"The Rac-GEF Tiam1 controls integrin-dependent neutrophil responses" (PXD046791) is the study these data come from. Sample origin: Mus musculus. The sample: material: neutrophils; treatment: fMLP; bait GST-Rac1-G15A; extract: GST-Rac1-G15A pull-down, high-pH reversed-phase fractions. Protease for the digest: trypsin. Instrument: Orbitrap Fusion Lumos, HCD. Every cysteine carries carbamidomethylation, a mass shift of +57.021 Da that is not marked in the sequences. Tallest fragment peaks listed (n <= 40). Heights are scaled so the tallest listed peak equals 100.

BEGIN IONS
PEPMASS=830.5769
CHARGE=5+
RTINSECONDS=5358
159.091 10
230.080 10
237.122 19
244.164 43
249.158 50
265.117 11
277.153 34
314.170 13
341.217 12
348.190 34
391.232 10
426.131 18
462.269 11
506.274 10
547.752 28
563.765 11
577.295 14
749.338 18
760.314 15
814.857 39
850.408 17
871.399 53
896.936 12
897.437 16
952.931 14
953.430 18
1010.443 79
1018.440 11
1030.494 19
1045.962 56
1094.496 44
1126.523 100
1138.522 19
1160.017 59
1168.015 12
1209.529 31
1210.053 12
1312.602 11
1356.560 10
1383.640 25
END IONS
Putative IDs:
#1 TYLNGDHVTHPDFMLYDALDVVLYM(+15.99)DPM(+15.99)CLDAFPK (very high, 99%)
Calculated monoisotopic mass: 4147.8716 Da | Precursor mass error: -5.7 ppm | Intensity explained: 72% | Backbone bonds with an ion: 18 of 34 | Species: Schistosoma japonicum | Neutral mass: 4147.848 Da | Order taken from the database: T1-Y2, L3-H10, P11-F13, L19-D20, V21-L23, P27-M28, C29-L30, P34-K35
Assignments: 237.12 -> a2, 244.16 -> y2, 249.16 -> int YL-CO, 265.12 -> b2, 277.15 -> int YL, 314.17 -> int DVV, 391.23 -> y3, 426.13 -> int YM(+15.99)D, 462.27 -> y4, 547.75 -> y9 2+, 577.30 -> y5, 749.34 -> b13 2+, 760.31 -> y12 2+, 814.86 -> b14 2+, 850.41 -> y7, 871.40 -> b15 2+, 952.93 -> b16 2+, 953.43 -> b16 2+ 13C, 1010.44 -> b17 2+, 1030.49 -> y9-CH4SO, 1045.96 -> b18 2+, 1094.50 -> y9, 1138.52 -> b10, 1160.02 -> b20 2+, 1209.53 -> y10, 1356.56 -> y11